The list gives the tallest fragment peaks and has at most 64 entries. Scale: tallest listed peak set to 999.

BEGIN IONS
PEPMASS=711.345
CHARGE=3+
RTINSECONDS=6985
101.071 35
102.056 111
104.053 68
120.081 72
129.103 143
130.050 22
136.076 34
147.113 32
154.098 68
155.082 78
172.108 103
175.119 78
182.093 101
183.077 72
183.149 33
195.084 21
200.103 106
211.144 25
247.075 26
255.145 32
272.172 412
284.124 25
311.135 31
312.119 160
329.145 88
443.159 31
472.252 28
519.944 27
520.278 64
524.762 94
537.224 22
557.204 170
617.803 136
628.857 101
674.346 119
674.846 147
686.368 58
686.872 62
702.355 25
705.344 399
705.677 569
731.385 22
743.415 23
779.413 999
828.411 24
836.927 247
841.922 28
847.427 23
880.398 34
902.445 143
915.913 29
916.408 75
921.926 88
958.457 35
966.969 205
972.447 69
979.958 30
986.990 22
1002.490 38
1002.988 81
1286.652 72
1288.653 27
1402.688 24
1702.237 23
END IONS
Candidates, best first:
1. QAEMDPILWYRQEAEPR - 0.99
Mods: none
Molecular formula: C94H142N26O29S
Explained intensity: 79%
Bonds covered: 11 of 16
Measured neutral mass: 2131.013 Da
Order taken from the database: P6-I7, Y10-E13, A14-E15
Identified fragments:
| m/z | ion |
|---|---|
| 175.119 | y1 |
| 272.172 | y2 |
| 472.252 | y4 |
| 524.762 | y8++ |
| 617.803 | y9++ |
| 674.346 | y10++ |
| 779.413 | y12++ |
| 836.927 | y13++ |
| 902.445 | y14++ |
| 966.969 | y15++ |
| 1002.490 | y16++ |
| 200.103 | b2 |
| 329.145 | b3 |
| 255.145 | y2-NH3 |
| 828.411 | y13-NH3++ |
| 958.457 | y15-NH3++ |
| 182.093 | b2-H2O |
| 183.077 | b2-NH3 |
| 311.135 | b3-H2O |
| 312.119 | b3-NH3 |
| 443.159 | b4-NH3 |
| 557.204 | b5-H2O |
| 921.926 | b15-H2O++ |
| 101.071 | a1 |
| 172.108 | a2 |
| 705.344 | prec-H2O+++ |
| 705.677 | prec-NH3+++ |
| 183.149 | internal-PI-CO |
| 211.144 | internal-PI |
| 247.075 | internal-MD |
| 102.056 | imm. E |
| 104.053 | imm. M |
| 136.076 | imm. Y |
| 674.846 | y10++ M+1 |
| 1002.988 | y16++ M+1 |

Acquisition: The sample analysed here came from Homo sapiens. Sample details: strain: K562; material: cytoplasmic fraction; extract: total protein; method: nanoLC-MS/MS Q Exactive Plus, data-dependent. The protein sample was treated with trypsin for digestion. Acquired with HCD fragmentation.